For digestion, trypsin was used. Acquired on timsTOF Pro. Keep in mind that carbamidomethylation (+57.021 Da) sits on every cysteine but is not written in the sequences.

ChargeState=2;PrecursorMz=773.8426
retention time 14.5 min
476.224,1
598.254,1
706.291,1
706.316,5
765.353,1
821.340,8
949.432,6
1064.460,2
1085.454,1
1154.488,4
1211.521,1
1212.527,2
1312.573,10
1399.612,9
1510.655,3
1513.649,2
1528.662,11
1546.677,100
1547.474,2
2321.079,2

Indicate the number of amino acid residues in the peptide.
13 residues in total.

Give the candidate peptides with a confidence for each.
FSTFDKDQDSNSR
P(correct): 99%

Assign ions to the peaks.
{"598.254": "b5", "706.316": "y6", "821.340": "y7", "949.432": "y8", "1064.460": "y9", "1211.521": "y10", "1212.527": "y10 13C", "1312.573": "y11", "1399.612": "y12", "1546.677": "prec"}